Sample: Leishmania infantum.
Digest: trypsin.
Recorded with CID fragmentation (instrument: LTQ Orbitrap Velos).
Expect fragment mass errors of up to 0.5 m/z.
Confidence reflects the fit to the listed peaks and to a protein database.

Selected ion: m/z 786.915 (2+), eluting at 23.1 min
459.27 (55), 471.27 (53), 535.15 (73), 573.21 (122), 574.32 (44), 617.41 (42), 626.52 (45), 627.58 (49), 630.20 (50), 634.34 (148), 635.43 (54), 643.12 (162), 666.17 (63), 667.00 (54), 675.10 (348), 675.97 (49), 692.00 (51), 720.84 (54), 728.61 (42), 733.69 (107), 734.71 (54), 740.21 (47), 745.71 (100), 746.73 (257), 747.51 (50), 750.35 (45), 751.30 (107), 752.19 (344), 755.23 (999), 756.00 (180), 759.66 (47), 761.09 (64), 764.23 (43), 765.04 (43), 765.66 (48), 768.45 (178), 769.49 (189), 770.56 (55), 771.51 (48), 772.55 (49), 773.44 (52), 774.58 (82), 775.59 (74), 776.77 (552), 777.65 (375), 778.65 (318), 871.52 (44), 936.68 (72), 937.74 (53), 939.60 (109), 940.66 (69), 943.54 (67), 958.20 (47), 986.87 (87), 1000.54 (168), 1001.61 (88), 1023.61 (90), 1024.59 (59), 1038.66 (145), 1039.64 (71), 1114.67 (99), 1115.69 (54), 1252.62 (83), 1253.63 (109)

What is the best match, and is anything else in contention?
(-17.03)-QLPHNGPLVVSGPM(+15.99)K, 98%

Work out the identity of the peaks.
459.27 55 b4
471.27 53 ?
535.15 73 y5
573.21 122 b5
574.32 44 b5 isotope
617.41 42 ?
626.52 45 y12++
627.58 49 ?
630.20 50 ?
634.34 148 y6
635.43 54 y6 isotope
643.12 162 ?
666.17 63 ?
667.00 54 ?
675.10 348 y13++
675.97 49 ?
692.00 51 ?
720.84 54 ?
728.61 42 ?
733.69 107 y7
734.71 54 y7 isotope
740.21 47 ?
745.71 100 ?
746.73 257 ?
747.51 50 ?
750.35 45 ?
751.30 107 ?
752.19 344 ?
755.23 999 ?
756.00 180 ?
759.66 47 ?
761.09 64 ?
764.23 43 ?
765.04 43 ?
765.66 48 ?
768.45 178 ?
769.49 189 ?
770.56 55 ?
771.51 48 ?
772.55 49 ?
773.44 52 ?
774.58 82 ?
775.59 74 ?
776.77 552 ?
777.65 375 ?
778.65 318 ?
871.52 44 ?
936.68 72 ?
937.74 53 ?
939.60 109 b9
940.66 69 b9 isotope
943.54 67 y9
958.20 47 ?
986.87 87 ?
1000.54 168 y10
1001.61 88 y10 isotope
1023.61 90 ?
1024.59 59 ?
1038.66 145 b10
1039.64 71 b10 isotope
1114.67 99 y11
1115.69 54 y11 isotope
1252.62 83 ?
1253.63 109 ?

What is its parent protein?
60S ribosomal protein L6 (LINF_150018200, A0A6L0WWK5), residues 56 to 70.